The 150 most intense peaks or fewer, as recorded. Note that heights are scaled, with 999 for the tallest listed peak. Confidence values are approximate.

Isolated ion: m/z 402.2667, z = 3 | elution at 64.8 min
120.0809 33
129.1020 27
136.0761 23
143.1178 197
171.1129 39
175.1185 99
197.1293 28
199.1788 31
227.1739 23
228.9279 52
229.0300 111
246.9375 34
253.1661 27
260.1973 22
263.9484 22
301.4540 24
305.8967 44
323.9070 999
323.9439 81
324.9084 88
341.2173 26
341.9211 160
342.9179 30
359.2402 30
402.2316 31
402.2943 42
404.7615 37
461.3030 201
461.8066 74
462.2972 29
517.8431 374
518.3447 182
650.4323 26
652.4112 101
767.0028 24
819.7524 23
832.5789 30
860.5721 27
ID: GLLLRPVAPLR
Confidence: 98%
Calculated mass: 1203.7816 Da
Mass error: -2.7 ppm
Cleavages seen: 6 of 10
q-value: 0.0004
Protein match: Partitioning defective 6 homolog alpha (PARD6A, Q9NPB6)
Precursor neutral mass: 1203.778 Da
Order not shown by the fragments: G1-L2, V7-L10
Peak assignments: 143.12: a2, 171.11: b2, 175.12: y1, 404.76: y7 2+, 461.30: y8 2+, 461.81: y8 2+ iso1, 517.84: y9 2+, 518.34: y9 2+ iso1, 650.43: b6, 652.41: y6

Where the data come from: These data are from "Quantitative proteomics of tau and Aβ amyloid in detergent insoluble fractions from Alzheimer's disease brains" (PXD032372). Organism of origin: Homo sapiens. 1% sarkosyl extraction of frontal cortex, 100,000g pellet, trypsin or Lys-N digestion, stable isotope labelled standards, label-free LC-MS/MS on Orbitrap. Experimental condition: material: frontal cortex; clinical group: Alzheimer's disease. The digesting enzyme was trypsin. Acquisition: HCD on Orbitrap Eclipse.